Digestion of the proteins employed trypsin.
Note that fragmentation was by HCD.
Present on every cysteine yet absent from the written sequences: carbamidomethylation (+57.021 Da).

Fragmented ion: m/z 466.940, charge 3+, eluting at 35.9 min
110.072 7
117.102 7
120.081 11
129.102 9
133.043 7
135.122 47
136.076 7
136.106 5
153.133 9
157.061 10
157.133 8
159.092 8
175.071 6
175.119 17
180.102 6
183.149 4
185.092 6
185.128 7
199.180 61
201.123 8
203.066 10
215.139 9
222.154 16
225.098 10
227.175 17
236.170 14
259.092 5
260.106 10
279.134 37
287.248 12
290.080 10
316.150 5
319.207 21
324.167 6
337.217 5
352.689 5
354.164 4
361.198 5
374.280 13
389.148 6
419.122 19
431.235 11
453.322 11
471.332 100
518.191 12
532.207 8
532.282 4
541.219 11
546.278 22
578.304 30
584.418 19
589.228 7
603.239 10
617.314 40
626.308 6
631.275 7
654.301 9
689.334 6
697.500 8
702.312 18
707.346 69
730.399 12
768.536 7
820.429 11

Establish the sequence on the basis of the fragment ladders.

The precursor, m/z 466.940 with charge state 3+, has neutral mass 1397.798 Da.

y ladder, read from the C-terminal end, beginning with water plus a proton (19.018):
y1 153.133: +134.115 = K(+6.02)
y2 287.248: +134.115 = K(+6.02)
y3 374.280: +87.032 = S
y4 471.332: +97.052 = P
y5 584.418: +113.086 = L/I
y6 697.500: +113.082 = L/I
y7 768.536: +71.036 = A
The whole peptide (MH+) lies 630.27 above the last y ion, matching a stretch that the mass alone does not identify

Beginning at a proton (1.007), read the b ions from the N-terminus:
b2 260.106: +259.099 = a gap that could be C(+57.02) + V, or M + Q
b3 389.148: +129.042 = E
b4 518.191: +129.043 = E
b5 631.275: +113.084 = L/I
b6 702.312: +71.037 = A

From these steps alone: (259.099 Da)EELALLPSK(+6)K(+6). Each L may be isoleucine.

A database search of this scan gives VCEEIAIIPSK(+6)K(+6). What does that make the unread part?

259.099: VC(cam), 259.099 by calculation
The peptide's calculated mass is 1397.799 Da.

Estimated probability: 99%
Annotated peaks:
133.043	Imm-C(cam)
135.122	y1-H2O
136.106	y1-NH3
153.133	y1
236.170	y4++
260.106	b2
287.248	y2
319.207	PSK(+6) internal
374.280	y3
389.148	b3
419.122	CEE internal
453.322	y4-H2O
471.332	y4
518.191	b4
532.207	CEEI internal
584.418	y5
631.275	b5
697.500	y6
702.312	b6
768.536	y7